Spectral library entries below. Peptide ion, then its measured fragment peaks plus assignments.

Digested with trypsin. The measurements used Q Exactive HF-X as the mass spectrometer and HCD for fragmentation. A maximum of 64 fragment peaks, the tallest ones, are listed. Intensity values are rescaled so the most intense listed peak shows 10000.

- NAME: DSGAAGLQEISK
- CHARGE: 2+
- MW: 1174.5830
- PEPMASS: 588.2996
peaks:
84.045 [1583] = E-H2O immonium;
84.081 [2728] = K-NH3 immonium;
86.097 [10000] = L/I immonium;
88.040 [832] = a1;
101.071 [2127] = Q immonium;
102.056 [908] = E immonium;
110.072 [1871];
120.081 [2430];
129.066 [1621] = internal GA;
129.102 [4389] = y1-H2O;
130.050 [1179];
130.086 [1137] = y1-NH3;
136.076 [3278];
143.118 [894];
147.113 [3444] = y1;
158.092 [699];
171.149 [1058];
173.129 [1484] = internal IS-CO;
175.072 [3089] = a2;
175.119 [4243];
185.055 [2283] = b2-H2O;
185.165 [744];
187.144 [1021];
197.056 [772];
199.181 [1114];
201.123 [1699] = internal IS;
203.068 [1780] = b2;
215.140 [931];
215.857 [3115];
216.098 [1194] = internal SGA;
228.135 [792];
229.119 [1498];
232.141 [1508];
234.145 [2652] = y2;
242.077 [5712] = b3-H2O;
242.150 [1151] = internal LQ;
244.094 [867];
246.157 [2089];
248.161 [712];
258.109 [944] = internal QE;
260.087 [4626] = b3;
260.198 [831];
262.153 [769];
303.129 [1035] = a4;
312.156 [731] = internal EIS-H2O;
329.147 [808];
330.165 [691] = internal EIS;
331.124 [3016] = b4;
347.167 [860];
347.230 [1383] = y3;
402.159 [758] = b5;
428.215 [1223] = internal GLQE;
476.272 [1114] = y4;
527.288 [933];
570.327 [1016];
604.325 [1566] = y5;
717.411 [850] = y6;
745.381 [770];
746.385 [819];
774.436 [5273] = y7;
845.471 [5675] = y8;
916.506 [1041] = y9;
973.529 [1449] = y10;
977.485 [970]
Reliability: almost certain

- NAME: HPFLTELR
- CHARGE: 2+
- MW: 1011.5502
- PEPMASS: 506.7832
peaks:
72.081 [1770];
74.060 [353] = T immonium;
84.045 [568] = E-H2O immonium;
84.081 [1255];
86.097 [10000] = L/I immonium;
87.055 [413];
101.071 [323];
102.055 [364] = E immonium;
104.053 [538];
110.071 [5562] = H immonium;
120.081 [1537] = F immonium;
129.102 [1573];
130.065 [266];
130.086 [517];
136.075 [1274];
141.102 [1008];
142.109 [313];
143.118 [722];
147.113 [1065];
158.092 [382] = y1-NH3;
159.091 [511];
169.133 [242];
171.076 [265];
171.113 [618];
173.128 [259];
175.119 [1217] = y1;
185.165 [747];
186.087 [340];
199.180 [2279];
201.123 [265];
202.106 [508];
213.160 [465];
216.098 [336];
216.966 [664];
217.133 [664] = internal PF-CO;
227.174 [955];
235.119 [1465] = b2;
245.129 [566] = internal PF;
258.099 [259];
271.176 [255] = y2-NH3;
272.174 [291];
275.124 [490];
288.202 [1647] = y2;
310.174 [376];
324.144 [656];
364.176 [546] = b3-H2O;
388.291 [263];
392.999 [240];
406.748 [386];
438.251 [523] = y7²⁺;
497.776 [2856] = parent-H2O²⁺;
518.290 [421] = y4;
531.271 [436];
553.266 [269];
574.353 [249];
597.293 [243];
631.378 [892] = y5;
689.376 [447];
707.348 [228] = b6-H2O;
778.445 [793] = y6;
820.420 [373];
875.495 [1410] = y7;
907.446 [442];
942.452 [338]
Reliability: almost certain

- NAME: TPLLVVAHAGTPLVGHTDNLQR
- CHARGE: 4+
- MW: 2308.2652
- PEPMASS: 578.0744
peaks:
171.113 [2382] = a2;
175.119 [1191] = y1;
177.102 [1670];
183.149 [3638];
199.108 [1577] = b2;
199.181 [1316];
211.144 [2925];
212.102 [1941];
213.160 [891];
215.274 [3228];
215.299 [2295];
216.099 [931];
217.082 [878];
223.072 [1218];
227.176 [1704];
240.098 [4182];
260.197 [1416];
297.118 [2056];
304.996 [1063];
306.124 [876];
312.191 [1051] = b3;
324.228 [1423] = internal PLL;
326.242 [846] = internal LLV;
331.233 [1183];
399.167 [1610];
407.772 [1230];
433.215 [1182] = y7-H2O²⁺;
442.220 [883] = y7²⁺;
444.315 [1016];
470.732 [966] = y8²⁺;
491.326 [1409];
530.303 [1685] = y4;
539.281 [1837] = y15³⁺;
545.344 [927];
553.057 [1142];
580.332 [4507];
595.981 [1154] = y17³⁺;
625.335 [2466] = y11²⁺;
628.839 [2162];
637.844 [7373];
645.329 [1132] = y5;
656.258 [1766];
658.423 [1394];
666.699 [1719] = y19³⁺;
667.035 [2411] = y19³⁺ M+1;
701.450 [1181];
704.374 [2649] = y13²⁺;
704.727 [1162];
711.375 [2133];
730.883 [1515] = y14-H2O²⁺;
739.891 [10000] = y14²⁺;
746.382 [2859] = y6;
755.328 [2271];
771.503 [1583];
795.404 [1609];
808.416 [1743] = y15²⁺;
814.536 [1235];
843.941 [949] = y16²⁺;
893.461 [933] = y17²⁺;
929.569 [2103];
940.458 [3767] = y8;
981.638 [1433];
1039.520 [1161] = y9;
1058.596 [1184]
Reliability: almost certain

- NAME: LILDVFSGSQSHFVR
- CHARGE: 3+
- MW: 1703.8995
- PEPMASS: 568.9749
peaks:
120.081 [4897] = F immonium;
129.102 [1013];
130.065 [435];
136.076 [981];
157.096 [355];
159.091 [906];
175.086 [1196];
175.119 [2534] = y1;
183.112 [521];
187.087 [422];
187.107 [1523] = internal DV-CO;
187.143 [332];
199.070 [326];
199.180 [10000] = a2;
201.123 [761] = internal LD-CO;
207.113 [364] = internal FS-CO;
215.103 [755] = internal DV;
219.149 [810] = internal VF-CO;
227.175 [3892] = b2;
229.117 [2297] = internal LD;
230.116 [434];
235.106 [392] = internal FS;
244.091 [367];
247.143 [472] = internal VF;
263.069 [1039];
274.117 [341];
274.186 [735] = y2;
306.159 [565];
328.186 [1963] = internal LDV;
342.202 [582] = internal ILD;
348.157 [327];
376.150 [1320];
421.253 [803] = y3;
430.719 [402] = y7²⁺;
455.284 [359] = b4;
459.235 [967] = y8²⁺;
493.744 [510] = y9-H2O²⁺;
502.293 [362];
502.746 [1715] = y9²⁺;
558.316 [804] = y4;
561.787 [330];
567.275 [628] = y10-H2O²⁺;
576.281 [2803] = y10²⁺;
625.814 [684] = y11²⁺;
645.349 [1225] = y5;
646.343 [366];
649.366 [1740];
650.360 [447];
660.330 [362];
683.327 [542] = y12²⁺;
739.866 [643] = y13²⁺;
740.375 [1099];
761.376 [568];
762.453 [1796];
763.445 [519];
773.404 [1018] = y6;
841.432 [379];
860.434 [992] = y7;
875.525 [536];
917.457 [3347] = y8;
986.479 [334] = y9-H2O;
987.483 [371] = y9-H2O M+1;
1004.489 [4622] = y9;
1151.551 [2255] = y10
Reliability: almost certain

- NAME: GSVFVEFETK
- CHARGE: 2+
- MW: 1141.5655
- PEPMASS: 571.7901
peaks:
84.045 [950] = E-H2O immonium;
84.081 [1504] = K-NH3 immonium;
86.097 [10000];
87.056 [1213];
88.040 [665];
101.071 [1060];
102.055 [1118] = E immonium;
104.053 [1083];
110.071 [1531];
120.081 [5684] = F immonium;
129.066 [431];
129.102 [2759] = y1-H2O;
130.086 [946] = y1-NH3;
136.076 [2157];
143.118 [500];
145.060 [529] = b2;
147.112 [2549] = y1;
157.134 [509];
159.092 [738];
160.079 [569];
171.112 [442];
173.128 [7896];
175.120 [1553];
183.113 [535];
185.128 [710];
197.128 [544];
199.180 [469];
200.139 [3188];
201.123 [2306];
215.140 [497];
215.450 [881];
215.476 [2109];
219.149 [1838];
226.119 [3655] = b3-H2O;
228.134 [1998];
229.118 [593];
234.123 [437];
244.129 [765] = b3;
247.144 [1200];
248.161 [1472] = y2;
260.197 [560];
262.118 [519];
272.170 [608];
276.156 [464];
277.117 [602];
304.999 [589];
345.224 [894];
376.187 [539] = internal FVE;
377.198 [555] = y3;
406.160 [502] = internal EFE;
423.223 [449];
520.205 [451];
524.270 [938] = y4;
653.316 [2080] = y5;
681.308 [978];
687.372 [814];
752.380 [2114] = y6;
802.406 [1714];
828.370 [994];
899.454 [2830] = y7;
900.446 [1077];
915.482 [1037];
925.393 [599];
942.417 [1788]
Reliability: almost certain